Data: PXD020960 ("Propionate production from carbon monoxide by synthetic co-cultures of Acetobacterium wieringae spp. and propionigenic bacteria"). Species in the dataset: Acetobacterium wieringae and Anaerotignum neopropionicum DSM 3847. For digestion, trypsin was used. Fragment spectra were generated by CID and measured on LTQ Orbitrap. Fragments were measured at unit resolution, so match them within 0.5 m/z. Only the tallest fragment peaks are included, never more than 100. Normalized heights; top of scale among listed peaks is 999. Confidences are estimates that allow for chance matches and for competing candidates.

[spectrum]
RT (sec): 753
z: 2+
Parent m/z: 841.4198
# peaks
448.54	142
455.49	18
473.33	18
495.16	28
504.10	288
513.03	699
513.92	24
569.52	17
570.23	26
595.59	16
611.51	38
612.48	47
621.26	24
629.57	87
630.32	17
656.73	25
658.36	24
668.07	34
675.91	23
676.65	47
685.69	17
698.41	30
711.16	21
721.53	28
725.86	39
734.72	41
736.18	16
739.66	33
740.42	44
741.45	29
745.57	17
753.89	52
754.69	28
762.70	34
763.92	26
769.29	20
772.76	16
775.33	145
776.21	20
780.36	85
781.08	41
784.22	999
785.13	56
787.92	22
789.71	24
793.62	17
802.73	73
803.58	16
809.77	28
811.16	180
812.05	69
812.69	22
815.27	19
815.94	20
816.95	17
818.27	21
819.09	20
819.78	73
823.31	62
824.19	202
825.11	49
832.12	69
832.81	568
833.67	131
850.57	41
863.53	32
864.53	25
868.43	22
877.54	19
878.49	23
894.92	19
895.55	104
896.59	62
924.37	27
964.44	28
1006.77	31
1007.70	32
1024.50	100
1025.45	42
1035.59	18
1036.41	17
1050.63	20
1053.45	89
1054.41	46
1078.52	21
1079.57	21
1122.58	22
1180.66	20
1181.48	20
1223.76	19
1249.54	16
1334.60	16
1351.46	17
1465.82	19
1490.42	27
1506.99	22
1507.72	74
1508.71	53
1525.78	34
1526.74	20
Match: DVVQTDEHEQGLRR
ID confidence: 99%
Mods: none
Molecular formula: C68H112N24O26
Intensity explained: 50%
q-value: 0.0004
Taxon: Acetobacterium wieringae
Neutral mass: 1680.825 Da
Assigned peaks:
448.54 → y7²⁺
513.03 → y8²⁺
629.57 → y5
658.36 → b6
740.42 → y6-H2O
769.29 → b7-H2O
784.22 → y13²⁺
832.81 → precursor-H2O²⁺
878.49 → y7-NH3
895.55 → y7
896.59 → y7+i
924.37 → b8
1024.50 → y8
1053.45 → b9
1054.41 → b9+i
1122.58 → y9-NH3
1181.48 → b10
1507.72 → b13
1508.71 → b13+i